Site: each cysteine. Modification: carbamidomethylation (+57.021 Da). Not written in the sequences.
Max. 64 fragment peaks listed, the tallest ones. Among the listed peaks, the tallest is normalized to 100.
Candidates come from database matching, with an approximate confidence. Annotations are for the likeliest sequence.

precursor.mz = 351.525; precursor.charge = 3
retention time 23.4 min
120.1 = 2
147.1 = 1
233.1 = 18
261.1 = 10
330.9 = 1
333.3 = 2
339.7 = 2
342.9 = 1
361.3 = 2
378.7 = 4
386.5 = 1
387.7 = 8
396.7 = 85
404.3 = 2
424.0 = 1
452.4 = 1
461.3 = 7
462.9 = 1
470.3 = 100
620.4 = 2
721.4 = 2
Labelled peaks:
233.1: a2
261.1: b2
387.7: y7-H2O++
396.7: y7++
404.3: y3
461.3: y8-H2O++
470.3: y8++
620.4: y5
721.4: y6
Top hit: IFATTDKEK
Probability: 0.99
Monoisotopic mass: 1051.5550 Da; Bond coverage: 5 of 8; From protein: Glucose-6-phosphate isomerase (pgi, A6QFH3); Residues: 170-178; Taxon: Staphylococcus aureus; Observed mass: 1051.553 Da; Stretches of unproven order: T5-D6, K7-K9

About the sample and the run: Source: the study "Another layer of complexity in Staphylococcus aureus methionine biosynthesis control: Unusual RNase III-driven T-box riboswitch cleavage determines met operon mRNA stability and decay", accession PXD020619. Sample from Staphylococcus aureus subsp. aureus str. Newman. Digest: trypsin. Fragmented using CID. Low-resolution MS/MS; allow 0.5 m/z on fragment masses.